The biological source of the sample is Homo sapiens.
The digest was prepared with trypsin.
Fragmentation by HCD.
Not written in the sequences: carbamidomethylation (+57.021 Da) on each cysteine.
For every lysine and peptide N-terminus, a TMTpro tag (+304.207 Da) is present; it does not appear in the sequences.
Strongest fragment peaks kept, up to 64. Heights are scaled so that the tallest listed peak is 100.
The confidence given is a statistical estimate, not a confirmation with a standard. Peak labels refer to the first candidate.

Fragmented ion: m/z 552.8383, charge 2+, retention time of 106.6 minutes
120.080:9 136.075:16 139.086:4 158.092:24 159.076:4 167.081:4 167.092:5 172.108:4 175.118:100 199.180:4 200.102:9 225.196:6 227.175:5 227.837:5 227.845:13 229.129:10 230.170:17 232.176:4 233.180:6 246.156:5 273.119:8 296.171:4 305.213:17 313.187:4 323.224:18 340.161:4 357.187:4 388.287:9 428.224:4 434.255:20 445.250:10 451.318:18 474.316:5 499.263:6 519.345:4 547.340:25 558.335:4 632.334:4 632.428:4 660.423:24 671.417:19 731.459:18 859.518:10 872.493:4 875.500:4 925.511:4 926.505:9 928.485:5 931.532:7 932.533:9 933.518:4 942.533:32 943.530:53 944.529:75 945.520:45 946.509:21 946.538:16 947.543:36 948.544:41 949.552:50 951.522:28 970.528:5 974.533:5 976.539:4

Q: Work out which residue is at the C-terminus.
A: It is arginine (R).

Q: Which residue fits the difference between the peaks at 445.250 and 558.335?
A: They sit 113.085 apart, and that matches leucine or isoleucine (L/I) (residue mass 113.084).

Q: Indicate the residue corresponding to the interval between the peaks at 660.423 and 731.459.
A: They sit 71.036 apart, and that matches alanine (A) (residue mass 71.037).

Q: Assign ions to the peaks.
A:
- y1-NH3, 158.092
- y1, 175.118
- y2-NH3, 229.129
- y2, 246.156
- cleaved tag, 305.213
- int(IAQ), 313.187
- y3-NH3, 357.187
- y4-NH3, 428.224
- b1, 434.255
- y4, 445.250
- a2, 519.345
- b2, 547.340
- y5, 558.335
- a3, 632.428
- b3, 660.423
- y6, 671.417
- b4, 731.459
- b5, 859.518

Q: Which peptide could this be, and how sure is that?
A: {"ELIAQAR": 0.99}